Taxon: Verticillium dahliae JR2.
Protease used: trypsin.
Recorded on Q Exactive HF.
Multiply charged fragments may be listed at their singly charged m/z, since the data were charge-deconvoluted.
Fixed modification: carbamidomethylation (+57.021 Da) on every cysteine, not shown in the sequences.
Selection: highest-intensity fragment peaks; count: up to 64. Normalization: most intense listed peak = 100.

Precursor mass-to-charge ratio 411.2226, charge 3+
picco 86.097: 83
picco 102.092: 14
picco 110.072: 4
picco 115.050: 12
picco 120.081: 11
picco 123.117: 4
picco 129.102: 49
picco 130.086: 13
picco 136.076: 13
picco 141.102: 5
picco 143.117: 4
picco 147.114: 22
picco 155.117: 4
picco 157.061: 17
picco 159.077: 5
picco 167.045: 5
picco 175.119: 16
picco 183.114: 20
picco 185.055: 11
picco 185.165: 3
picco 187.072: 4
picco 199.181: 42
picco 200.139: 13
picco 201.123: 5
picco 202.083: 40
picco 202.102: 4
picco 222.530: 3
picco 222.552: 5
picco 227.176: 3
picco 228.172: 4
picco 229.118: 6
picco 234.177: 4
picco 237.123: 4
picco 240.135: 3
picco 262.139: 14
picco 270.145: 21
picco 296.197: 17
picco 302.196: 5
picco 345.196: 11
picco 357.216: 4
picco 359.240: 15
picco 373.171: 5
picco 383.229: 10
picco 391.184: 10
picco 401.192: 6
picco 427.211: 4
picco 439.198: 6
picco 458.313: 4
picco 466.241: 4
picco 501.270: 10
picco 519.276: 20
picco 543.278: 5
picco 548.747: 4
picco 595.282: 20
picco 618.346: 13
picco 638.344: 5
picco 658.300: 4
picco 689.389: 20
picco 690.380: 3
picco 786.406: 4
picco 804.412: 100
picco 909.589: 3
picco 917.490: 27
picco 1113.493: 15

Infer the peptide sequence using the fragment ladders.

For the precursor at m/z 411.2226 in charge state 3+, the neutral mass is 1230.646 Da.

y ions in order from the C-terminus, measured from water plus a proton (19.018):
y1 147.114: +128.096 = K
y2 262.139: +115.025 = D
y3 391.184: +129.045 = E
y4 519.276: +128.092 = K
y5 618.346: +99.070 = V
y6 689.389: +71.043 = A
y7 804.412: +115.023 = D
y8 917.490: +113.078 = L/I
The last y ion falls 314.16 short of MH+, which corresponds to possibly K + W

b series, read from the N-terminus, starting from a proton (1.007):
b2 202.083: +201.076 = possibly N + S
b ion 543.278: +341.195 = residues left unassigned

Between the cleavages of b 202.083 and y 917.490, by the precursor mass: 113.09 = L/I

Sequence with mass gaps: <gap 201.076>LLDAVKEDK. L is written for L/I.

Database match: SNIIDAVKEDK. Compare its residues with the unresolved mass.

201.076: SN, 201.075 by calculation
Its calculated mass is 1230.646 Da, and the precursor gives 1230.646.

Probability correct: 0.99
Matched peaks: 147.114 y(1), 262.139 y(2), 391.184 y(3), 519.276 y(4), 618.346 y(5), 689.389 y(6), 345.196 y(6)^2+, 804.412 y(7), 917.490 y(8), 202.083 b(2), 543.278 b(5), 129.102 y(1)-H2O, 130.086 y(1)-NH3, 373.171 y(3)-H2O, 501.270 y(4)-H2O, 786.406 y(7)-H2O, 185.055 b(2)-NH3, 159.077 internal DA-CO, 187.072 internal DA, 199.181 internal II-CO, 201.123 internal ID-CO, 227.176 internal II, 228.172 internal VK, 229.118 internal ID, 357.216 internal VKE, 86.097 imm L/I